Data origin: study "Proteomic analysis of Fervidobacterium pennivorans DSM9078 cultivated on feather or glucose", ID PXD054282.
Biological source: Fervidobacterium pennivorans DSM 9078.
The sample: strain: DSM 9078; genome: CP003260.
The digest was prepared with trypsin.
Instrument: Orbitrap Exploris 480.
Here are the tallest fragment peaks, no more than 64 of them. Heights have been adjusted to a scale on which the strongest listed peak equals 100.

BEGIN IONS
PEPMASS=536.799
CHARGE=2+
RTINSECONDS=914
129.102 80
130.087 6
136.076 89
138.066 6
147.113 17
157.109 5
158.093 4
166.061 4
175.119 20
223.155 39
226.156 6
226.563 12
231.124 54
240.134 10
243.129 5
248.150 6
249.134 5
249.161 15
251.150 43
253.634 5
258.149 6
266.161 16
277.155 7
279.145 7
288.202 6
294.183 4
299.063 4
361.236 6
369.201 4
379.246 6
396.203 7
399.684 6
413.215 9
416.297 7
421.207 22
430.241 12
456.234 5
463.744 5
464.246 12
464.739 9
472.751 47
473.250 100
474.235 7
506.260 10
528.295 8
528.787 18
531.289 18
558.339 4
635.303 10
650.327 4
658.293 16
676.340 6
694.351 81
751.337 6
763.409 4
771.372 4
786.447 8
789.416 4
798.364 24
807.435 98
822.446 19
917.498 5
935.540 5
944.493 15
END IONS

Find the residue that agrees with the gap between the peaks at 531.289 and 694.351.
Measured gap 163.062 versus residue mass 163.063: a match to tyrosine (Y).

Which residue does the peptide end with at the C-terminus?
Arginine (R).

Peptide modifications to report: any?
No modifications to list.

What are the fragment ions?
175.119: y(1) +R, 430.241: y(4) +PTG, 531.289: y(5) +T, 694.351: y(6) +Y, 807.435: y(7) +L, 944.493: y(8) +H, 472.751: y(8) 2+, 266.161: b(2) +KH, 379.246: b(3) +L, 157.109: y(1)-H2O, 158.093: y(1)-NH3, 413.215: y(4)-NH3, 676.340: y(6)-H2O, 463.744: y(8)-H2O 2+, 248.150: b(2)-H2O, 249.134: b(2)-NH3, 361.236: b(3)-H2O, 223.155: int. HL-CO, 249.161: int. LY-CO, 251.150: int. HL, 277.155: int. LY, 136.076: immonium Y

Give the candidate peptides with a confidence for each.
{"KHLYTPTGR": "99%"}